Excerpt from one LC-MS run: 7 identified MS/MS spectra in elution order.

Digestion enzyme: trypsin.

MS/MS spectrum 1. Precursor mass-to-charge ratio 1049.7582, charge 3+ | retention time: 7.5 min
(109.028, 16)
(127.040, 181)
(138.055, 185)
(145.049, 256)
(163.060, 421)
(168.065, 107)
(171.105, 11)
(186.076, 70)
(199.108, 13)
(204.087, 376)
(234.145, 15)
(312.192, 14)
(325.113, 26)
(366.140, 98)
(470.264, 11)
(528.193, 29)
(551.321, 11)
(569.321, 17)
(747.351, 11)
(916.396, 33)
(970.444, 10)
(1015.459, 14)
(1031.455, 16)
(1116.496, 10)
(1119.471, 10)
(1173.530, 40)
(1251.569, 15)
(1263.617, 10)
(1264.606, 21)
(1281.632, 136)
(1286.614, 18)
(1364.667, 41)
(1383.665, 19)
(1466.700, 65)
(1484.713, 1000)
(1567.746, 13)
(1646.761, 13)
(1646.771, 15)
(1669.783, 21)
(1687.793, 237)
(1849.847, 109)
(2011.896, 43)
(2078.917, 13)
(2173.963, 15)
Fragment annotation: [(1484.713, "Y1"), (204.087, "HexNAc"), (1687.793, "Y2"), (138.055, "HexNAc fragment"), (1281.632, "Y0"), (1849.847, "Y3"), (168.065, "HexNAc-2H2O"), (366.140, "HexHexNAc"), (186.076, "HexNAc-H2O"), (2011.896, "Y4"), (528.193, "Hex2HexNAc"), (569.321, "b6"), (1031.455, "b10-NH3"), (234.145, "y2"), (2173.963, "Y5"), (312.192, "b3"), (199.108, "b2"), (551.321, "b6-H2O"), (470.264, "b5"), (970.444, "y9")]
Best hit: TPIGTVSYN(HexNAc2Hex9)DSK at M+1 - 0.90

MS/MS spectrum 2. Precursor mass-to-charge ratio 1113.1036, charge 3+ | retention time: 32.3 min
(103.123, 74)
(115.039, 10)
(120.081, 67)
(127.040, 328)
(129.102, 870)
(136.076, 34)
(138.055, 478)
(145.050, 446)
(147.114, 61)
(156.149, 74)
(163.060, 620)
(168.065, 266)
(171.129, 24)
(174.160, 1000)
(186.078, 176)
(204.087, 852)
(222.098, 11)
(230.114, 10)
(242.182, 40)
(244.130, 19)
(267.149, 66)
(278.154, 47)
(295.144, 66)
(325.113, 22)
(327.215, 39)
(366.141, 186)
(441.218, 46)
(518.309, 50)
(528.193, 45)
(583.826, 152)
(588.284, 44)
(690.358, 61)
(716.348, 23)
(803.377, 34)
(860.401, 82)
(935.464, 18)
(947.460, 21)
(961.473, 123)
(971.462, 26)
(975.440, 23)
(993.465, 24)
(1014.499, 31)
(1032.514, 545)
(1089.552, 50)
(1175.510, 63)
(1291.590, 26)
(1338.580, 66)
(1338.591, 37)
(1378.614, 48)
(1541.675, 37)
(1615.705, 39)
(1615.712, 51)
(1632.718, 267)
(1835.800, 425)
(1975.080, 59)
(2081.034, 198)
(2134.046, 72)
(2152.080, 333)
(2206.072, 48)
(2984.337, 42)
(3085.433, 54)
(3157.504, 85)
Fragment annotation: [(129.102, "y1-H2O"), (204.087, "HexNAc"), (138.055, "HexNAc fragment"), (1835.800, "Y1"), (1632.718, "Y0"), (168.065, "HexNAc-2H2O"), (366.141, "HexHexNAc"), (186.078, "HexNAc-H2O"), (860.401, "y7"), (120.081, "immonium F"), (295.144, "b2"), (267.149, "a2"), (1338.580, "y11"), (1175.510, "y10"), (147.114, "y1"), (278.154, "y2"), (441.218, "y3"), (528.193, "Hex2HexNAc"), (588.284, "y4"), (136.076, "immonium Y"), (803.377, "y6"), (716.348, "y5")]
Best hit: FFYSNN(HexNAc2Hex8)GSQFYMK at M+2 - 0.90

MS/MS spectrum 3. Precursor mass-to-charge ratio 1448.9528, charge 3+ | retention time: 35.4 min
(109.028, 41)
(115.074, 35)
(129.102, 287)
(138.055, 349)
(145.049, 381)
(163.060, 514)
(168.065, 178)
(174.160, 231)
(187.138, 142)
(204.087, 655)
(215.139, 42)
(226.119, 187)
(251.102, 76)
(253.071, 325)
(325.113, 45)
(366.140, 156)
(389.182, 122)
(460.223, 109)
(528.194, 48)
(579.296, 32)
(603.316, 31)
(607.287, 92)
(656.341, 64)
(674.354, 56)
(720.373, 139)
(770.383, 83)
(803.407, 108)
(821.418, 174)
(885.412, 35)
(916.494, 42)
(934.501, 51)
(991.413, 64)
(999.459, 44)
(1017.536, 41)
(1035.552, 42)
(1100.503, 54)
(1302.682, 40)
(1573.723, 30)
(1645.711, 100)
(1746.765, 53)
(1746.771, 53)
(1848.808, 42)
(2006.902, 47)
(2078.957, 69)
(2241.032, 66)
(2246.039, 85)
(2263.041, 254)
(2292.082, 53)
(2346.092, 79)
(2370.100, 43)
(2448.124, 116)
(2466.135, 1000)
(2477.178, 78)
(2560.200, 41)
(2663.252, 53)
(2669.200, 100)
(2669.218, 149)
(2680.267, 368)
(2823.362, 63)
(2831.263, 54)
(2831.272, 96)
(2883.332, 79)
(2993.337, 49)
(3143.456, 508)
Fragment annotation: [(204.087, "HexNAc"), (2680.267, "Y1"), (138.055, "HexNAc fragment"), (129.102, "y1-H2O"), (2263.041, "y20"), (168.065, "HexNAc-2H2O"), (821.418, "b7"), (366.140, "HexHexNAc"), (720.373, "int(PQYAFI)"), (389.182, "int(PQY)"), (460.223, "int(PQYA)"), (803.407, "b7-H2O"), (607.287, "int(PQYAF)"), (2246.039, "y20-NH3"), (770.383, "y7"), (2883.332, "Y2"), (2477.178, "Y0"), (656.341, "b6-H2O"), (674.354, "b6"), (1100.503, "y10"), (934.501, "b8"), (528.194, "Hex2HexNAc"), (999.459, "y9"), (916.494, "b8-H2O"), (215.139, "b2"), (1035.552, "b9"), (1017.536, "b9-H2O"), (885.412, "y8"), (603.316, "b5")]
Best hit: TLPQYAFITPN(HexNAc6Hex4)MTNDGHDSNIK at M+1 - 0.90

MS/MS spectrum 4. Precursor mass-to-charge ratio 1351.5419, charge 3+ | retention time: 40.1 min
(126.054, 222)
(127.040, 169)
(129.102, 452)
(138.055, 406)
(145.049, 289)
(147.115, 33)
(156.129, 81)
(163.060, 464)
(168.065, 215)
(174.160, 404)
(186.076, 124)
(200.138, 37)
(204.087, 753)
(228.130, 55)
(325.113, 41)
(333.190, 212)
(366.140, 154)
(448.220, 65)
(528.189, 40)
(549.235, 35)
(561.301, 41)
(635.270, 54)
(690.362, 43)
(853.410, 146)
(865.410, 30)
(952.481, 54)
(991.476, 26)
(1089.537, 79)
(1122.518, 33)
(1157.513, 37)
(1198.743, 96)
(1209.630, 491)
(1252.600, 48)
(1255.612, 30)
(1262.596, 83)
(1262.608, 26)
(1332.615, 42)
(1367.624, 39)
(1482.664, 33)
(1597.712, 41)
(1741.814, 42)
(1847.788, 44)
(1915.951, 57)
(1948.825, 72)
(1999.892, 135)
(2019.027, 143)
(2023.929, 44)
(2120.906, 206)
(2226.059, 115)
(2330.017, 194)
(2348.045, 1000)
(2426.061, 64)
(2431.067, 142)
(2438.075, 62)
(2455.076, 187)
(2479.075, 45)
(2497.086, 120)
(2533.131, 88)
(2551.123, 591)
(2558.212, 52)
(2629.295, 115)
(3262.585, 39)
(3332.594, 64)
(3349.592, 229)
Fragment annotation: [(2348.045, "Y0"), (204.087, "HexNAc"), (2551.123, "Y1"), (129.102, "y1-H2O"), (138.055, "HexNAc fragment"), (168.065, "HexNAc-2H2O"), (333.190, "y2"), (2120.906, "y17"), (366.140, "HexHexNAc"), (853.410, "y6"), (186.076, "HexNAc-H2O"), (1089.537, "y8"), (1948.825, "y15"), (448.220, "y3"), (228.130, "b2"), (952.481, "y7"), (1252.600, "y9"), (1847.788, "y14"), (1597.712, "y12"), (561.301, "y4"), (528.189, "Hex2HexNAc"), (1367.624, "y10"), (200.138, "a2"), (1482.664, "y11"), (147.115, "y1")]
Best hit: N(HexNAc2Hex8)LTATSYDDDYHVYEIDWK at M+2 - 0.90

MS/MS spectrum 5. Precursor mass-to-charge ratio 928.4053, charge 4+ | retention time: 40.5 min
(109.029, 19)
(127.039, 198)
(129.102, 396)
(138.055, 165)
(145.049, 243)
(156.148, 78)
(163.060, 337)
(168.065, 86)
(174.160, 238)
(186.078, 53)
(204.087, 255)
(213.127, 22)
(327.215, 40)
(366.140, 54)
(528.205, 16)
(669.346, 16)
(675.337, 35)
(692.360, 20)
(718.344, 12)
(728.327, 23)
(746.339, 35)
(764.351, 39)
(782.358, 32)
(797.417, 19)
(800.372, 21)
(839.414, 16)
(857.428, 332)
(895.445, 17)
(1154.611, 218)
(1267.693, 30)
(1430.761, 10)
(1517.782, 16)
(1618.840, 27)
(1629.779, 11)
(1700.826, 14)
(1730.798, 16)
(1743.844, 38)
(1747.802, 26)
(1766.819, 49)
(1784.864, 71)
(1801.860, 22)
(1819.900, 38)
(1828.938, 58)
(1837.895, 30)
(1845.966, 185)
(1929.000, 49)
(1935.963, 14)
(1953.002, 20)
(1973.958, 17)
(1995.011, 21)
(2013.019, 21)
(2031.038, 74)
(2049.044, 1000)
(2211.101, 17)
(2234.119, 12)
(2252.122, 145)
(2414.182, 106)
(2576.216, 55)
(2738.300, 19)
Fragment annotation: [(2049.044, "Y1"), (129.102, "y1-H2O"), (204.087, "HexNAc"), (1154.611, "y9"), (1845.966, "Y0"), (138.055, "HexNAc fragment"), (2252.122, "Y2"), (2414.182, "Y3"), (168.065, "HexNAc-2H2O"), (2576.216, "Y4"), (366.140, "HexHexNAc"), (186.078, "HexNAc-H2O"), (675.337, "b6-NH3"), (1267.693, "y10"), (1618.840, "y13"), (692.360, "b6"), (2738.300, "Y5"), (1517.782, "y12"), (669.346, "y5"), (1430.761, "y11")]
Best hit: LN(HexNAc2Hex9)TSYIPFLQHTFHK - 0.90

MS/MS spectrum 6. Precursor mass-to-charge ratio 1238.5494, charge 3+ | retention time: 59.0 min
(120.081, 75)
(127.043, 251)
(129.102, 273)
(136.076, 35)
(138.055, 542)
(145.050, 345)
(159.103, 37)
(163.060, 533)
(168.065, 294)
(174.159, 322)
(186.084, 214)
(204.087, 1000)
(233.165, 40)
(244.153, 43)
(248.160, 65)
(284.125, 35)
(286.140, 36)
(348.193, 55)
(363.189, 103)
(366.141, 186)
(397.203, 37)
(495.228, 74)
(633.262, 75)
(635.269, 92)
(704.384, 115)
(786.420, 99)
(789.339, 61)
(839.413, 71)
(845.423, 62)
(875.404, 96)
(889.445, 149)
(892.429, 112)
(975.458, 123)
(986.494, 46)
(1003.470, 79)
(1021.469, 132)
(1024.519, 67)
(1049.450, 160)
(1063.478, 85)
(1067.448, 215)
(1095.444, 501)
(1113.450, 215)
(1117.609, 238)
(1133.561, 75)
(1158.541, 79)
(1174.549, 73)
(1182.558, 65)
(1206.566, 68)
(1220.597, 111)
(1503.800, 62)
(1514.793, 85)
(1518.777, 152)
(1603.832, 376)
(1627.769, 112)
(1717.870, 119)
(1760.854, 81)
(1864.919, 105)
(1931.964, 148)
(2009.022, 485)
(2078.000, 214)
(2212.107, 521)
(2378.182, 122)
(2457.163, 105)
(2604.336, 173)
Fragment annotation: [(204.087, "HexNAc"), (138.055, "HexNAc fragment"), (2212.107, "Y1"), (2009.022, "Y0"), (168.065, "HexNAc-2H2O"), (129.102, "y1-H2O"), (1117.609, "y10"), (366.141, "HexHexNAc"), (704.384, "y6"), (892.429, "b8"), (363.189, "y3"), (786.420, "y7-NH3"), (875.404, "b8-NH3"), (1514.793, "y14"), (120.081, "immonium F"), (495.228, "b4"), (1206.566, "b11"), (248.160, "y2"), (348.193, "b3"), (233.165, "a2")]
Best hit: FISM(ox)PSN(HexNAc2Hex8)VSNIVDLLDTK at M+2 - 0.90

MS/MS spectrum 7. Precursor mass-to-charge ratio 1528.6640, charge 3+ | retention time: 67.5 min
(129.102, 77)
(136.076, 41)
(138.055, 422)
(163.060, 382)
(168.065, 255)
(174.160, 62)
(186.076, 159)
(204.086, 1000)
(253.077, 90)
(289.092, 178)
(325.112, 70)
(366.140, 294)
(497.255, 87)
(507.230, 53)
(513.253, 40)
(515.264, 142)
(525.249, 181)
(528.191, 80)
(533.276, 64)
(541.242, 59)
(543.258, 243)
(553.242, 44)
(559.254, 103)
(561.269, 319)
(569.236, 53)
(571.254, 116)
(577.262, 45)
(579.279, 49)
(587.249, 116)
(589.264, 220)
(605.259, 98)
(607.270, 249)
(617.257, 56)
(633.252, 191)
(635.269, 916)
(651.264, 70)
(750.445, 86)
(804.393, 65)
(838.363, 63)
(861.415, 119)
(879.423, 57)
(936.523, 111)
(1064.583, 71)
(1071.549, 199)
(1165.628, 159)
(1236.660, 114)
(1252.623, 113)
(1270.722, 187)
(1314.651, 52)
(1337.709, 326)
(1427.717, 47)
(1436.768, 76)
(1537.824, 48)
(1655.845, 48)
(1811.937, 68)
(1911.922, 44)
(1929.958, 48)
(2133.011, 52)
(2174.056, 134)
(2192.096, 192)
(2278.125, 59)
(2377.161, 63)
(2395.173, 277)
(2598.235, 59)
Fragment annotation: [(204.086, "HexNAc"), (138.055, "HexNAc fragment"), (1337.709, "y11"), (366.140, "HexHexNAc"), (2395.173, "Y1"), (168.065, "HexNAc-2H2O"), (2192.096, "Y0"), (1165.628, "y9"), (186.076, "HexNAc-H2O"), (1236.660, "y10"), (936.523, "y7"), (750.445, "y6"), (528.191, "Hex2HexNAc"), (129.102, "y1-H2O"), (1436.768, "y12"), (1064.583, "y8"), (838.363, "b7-NH3"), (2598.235, "Y2"), (1537.824, "y13"), (1929.958, "y16"), (1911.922, "y16-H2O"), (136.076, "immonium Y")]
Best hit: YVYNDTVTATQWLIDYVK carrying about 2392 Da of N-glycan of unsettled composition - 0.90